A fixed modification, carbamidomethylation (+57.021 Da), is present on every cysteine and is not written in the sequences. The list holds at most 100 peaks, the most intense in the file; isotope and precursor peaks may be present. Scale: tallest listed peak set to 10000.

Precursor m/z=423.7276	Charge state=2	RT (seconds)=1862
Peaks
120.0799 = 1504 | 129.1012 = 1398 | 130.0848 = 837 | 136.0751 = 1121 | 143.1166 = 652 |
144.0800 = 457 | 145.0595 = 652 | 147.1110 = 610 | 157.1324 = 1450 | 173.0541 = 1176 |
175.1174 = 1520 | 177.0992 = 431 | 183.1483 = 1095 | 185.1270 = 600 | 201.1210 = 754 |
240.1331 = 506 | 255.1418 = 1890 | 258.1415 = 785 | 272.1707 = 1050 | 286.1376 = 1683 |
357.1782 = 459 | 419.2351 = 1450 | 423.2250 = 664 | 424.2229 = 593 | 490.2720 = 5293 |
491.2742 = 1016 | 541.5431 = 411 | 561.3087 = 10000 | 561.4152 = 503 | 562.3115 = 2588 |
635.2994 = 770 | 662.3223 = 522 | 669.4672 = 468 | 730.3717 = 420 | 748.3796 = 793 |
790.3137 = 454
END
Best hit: DGIAAFPR
Estimated probability: 50%
Close rivals: DGLAAFPR (confidence 50%)
Marked peaks under the best match:
- 561.31: y5+
- 490.27: y4+
- 562.31: y5+ isotope
- 255.14: y2-NH3+
- 286.14: b3+
- 175.12: y1+
- 120.08: immonium F
- 157.13: internal IA-CO
- 419.24: y3+
- 173.05: b2+
- 272.17: y2+
- 491.27: y4+ isotope
- 258.14: a3+
- 145.06: a2+
- 185.13: internal IA
- 357.18: b4+

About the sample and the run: Digested with trypsin. The spectra come from Orbitrap Exploris 480, and fragmentation was by HCD.